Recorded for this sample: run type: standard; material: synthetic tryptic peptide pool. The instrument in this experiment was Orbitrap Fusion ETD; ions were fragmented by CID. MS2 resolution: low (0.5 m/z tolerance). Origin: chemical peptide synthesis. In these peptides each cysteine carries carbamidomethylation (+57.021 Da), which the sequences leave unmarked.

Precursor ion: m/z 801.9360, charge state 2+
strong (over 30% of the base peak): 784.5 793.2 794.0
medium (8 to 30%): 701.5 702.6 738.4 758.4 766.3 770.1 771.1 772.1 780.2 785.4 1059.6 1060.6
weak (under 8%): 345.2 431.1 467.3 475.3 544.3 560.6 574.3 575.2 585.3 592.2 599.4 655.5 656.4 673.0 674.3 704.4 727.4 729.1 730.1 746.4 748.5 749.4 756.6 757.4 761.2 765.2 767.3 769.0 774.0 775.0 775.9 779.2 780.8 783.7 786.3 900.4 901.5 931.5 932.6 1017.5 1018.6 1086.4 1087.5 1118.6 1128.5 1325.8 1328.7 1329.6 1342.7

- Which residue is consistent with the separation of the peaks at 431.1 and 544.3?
  The separation is 113.2, consistent with leucine or isoleucine (L/I) at residue mass 113.1.

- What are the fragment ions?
  y4 = 475.3, y5 +V = 574.3, y8 +QTQ = 931.5, y9 +K = 1059.6, y13^2 = 766.3, b4 = 431.1, b5 +I = 544.3, b8 +KQT = 901.5, b10 +QV = 1128.5, b12 +TV = 1328.7, b6-17 = 655.5, y12^2 or y6 = 702.6, parent-18^2 = 793.2, y8 iso1 = 932.6, y9 iso1 = 1060.6, b12 iso1 = 1329.6

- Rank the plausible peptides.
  {"AQCAIKQTQVTVQK": 0.99}

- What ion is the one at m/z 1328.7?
  m/z 1328.7 is identified as b12, representing the first 12 residues (AQCAIKQTQVTV), charge 1+.